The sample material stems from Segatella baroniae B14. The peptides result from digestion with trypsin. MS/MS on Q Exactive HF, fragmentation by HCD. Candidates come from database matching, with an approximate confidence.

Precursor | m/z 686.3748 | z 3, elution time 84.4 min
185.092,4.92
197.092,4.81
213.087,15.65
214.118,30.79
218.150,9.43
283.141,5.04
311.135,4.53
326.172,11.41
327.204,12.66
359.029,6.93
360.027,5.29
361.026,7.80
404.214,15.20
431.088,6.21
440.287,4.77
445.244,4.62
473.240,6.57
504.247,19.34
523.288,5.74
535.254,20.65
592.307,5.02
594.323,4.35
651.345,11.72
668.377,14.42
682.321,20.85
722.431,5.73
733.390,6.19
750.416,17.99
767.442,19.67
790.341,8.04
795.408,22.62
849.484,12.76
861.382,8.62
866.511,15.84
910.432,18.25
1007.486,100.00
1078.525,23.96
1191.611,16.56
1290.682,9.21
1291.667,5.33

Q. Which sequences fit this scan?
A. VNIIGNGVVLAPDLFMGEAK
Confidence in the match: 99%

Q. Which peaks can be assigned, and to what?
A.
ion	m/z
y9	1007.49
b2	214.12
y10	1078.53
y7	795.41
y6	682.32
y5	535.25
b8	767.44
y9++	504.25
y8	910.43
b8-NH3	750.42
y11	1191.61
b9	866.51
internal PD	213.09
y4	404.21
b7	668.38
b9-NH3	849.48
b3	327.20
b7-NH3	651.35
internal PDL	326.17
y2	218.15
y12	1290.68
internal PDLF	473.24
internal PD-CO	185.09
b2-NH3	197.09
b4	440.29
b6-NH3	594.32

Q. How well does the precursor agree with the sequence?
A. Computed m/z 686.3748, giving -0.1 ppm error.

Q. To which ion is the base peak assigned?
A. The peak at m/z 1007.486 comes from y9, that is, the last 9 residues (PDLFMGEAK), charge 1+.

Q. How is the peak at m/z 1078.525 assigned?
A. The peak at m/z 1078.525 belongs to y10, i.e. the last 10 residues (APDLFMGEAK), charge 1+.